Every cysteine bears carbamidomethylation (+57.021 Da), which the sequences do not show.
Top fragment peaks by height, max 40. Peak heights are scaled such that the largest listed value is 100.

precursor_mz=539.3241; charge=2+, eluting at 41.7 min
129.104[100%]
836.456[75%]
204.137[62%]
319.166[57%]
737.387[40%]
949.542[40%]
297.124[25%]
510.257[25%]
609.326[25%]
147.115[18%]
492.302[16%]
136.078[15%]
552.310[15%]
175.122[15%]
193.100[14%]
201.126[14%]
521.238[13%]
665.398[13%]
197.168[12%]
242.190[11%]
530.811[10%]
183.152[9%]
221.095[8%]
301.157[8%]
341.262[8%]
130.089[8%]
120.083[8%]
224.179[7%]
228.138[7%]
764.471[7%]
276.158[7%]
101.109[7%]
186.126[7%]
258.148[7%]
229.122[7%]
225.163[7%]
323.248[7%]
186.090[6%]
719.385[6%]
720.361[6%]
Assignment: KLVQVGFMR
Estimated probability: 0.99
Molecular formula: C49H84N14O11S | Theoretical neutral mass: 1076.6165 Da | Mass error: +15.9 ppm | Explained intensity: 39% | Bond coverage: 6 of 8 | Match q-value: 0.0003 | Observed mass: 1076.634 Da | Order not shown by the fragments: G6-M8
Fragment matches: 101.11 is a(1)+; 120.08 is immonium F; 175.12 is y(1)+; 224.18 is b(2)-H2O+; 225.16 is b(2)-NH3+; 242.19 is b(2)+; 323.25 is b(3)-H2O+; 341.26 is b(3)+; 510.26 is y(4)+; 530.81 is p-NH3++; 609.33 is y(5)+; 720.36 is y(6)-NH3+; 737.39 is y(6)+; 836.46 is y(7)+; 949.54 is y(8)+

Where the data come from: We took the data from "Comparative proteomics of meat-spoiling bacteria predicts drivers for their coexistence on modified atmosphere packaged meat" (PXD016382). Sample conditions: material: bacterial cells; medium: meat simulation medium; time: exponential growth phase. Digest: trypsin. These are HCD spectra acquired on Q Exactive HF-X.